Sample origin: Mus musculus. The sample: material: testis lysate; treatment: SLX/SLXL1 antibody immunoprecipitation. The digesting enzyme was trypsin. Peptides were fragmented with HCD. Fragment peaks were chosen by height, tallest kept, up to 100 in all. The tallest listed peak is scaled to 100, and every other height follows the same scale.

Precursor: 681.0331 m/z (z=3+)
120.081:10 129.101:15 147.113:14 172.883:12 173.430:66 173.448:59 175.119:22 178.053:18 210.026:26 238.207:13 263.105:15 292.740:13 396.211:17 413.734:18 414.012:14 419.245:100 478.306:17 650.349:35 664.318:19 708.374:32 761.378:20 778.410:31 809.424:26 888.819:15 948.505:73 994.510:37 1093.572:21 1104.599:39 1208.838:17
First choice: PSRPAAGATQGVGLQGDFLAK
Match confidence: 0.90
Elemental formula: C89H145N27O28
Precursor error: +1.1 ppm
Explained intensity: 47%
Bonds covered: 9 of 20
Protein match: Pleckstrin homology domain containing, family G (with RhoGef domain) member 4 (Plekhg4, A0A1L1SU27)
Neutral mass: 2040.077 Da
Stretches of unproven order: P1-A8, G13-L14, G16-D17, F18-A20
Labelled peaks: 147.113 y1+ | 478.306 y4+ | 650.349 y6+ | 778.410 y7+ | 948.505 y9+ | 1104.599 y11+ | 708.374 b8+ | 809.424 b9+ | 994.510 b11+ | 1093.572 b12+ | 129.101 y1-H2O+ | 761.378 y7-NH3+ | 396.211 b9-H2O++ | 120.081 F immonium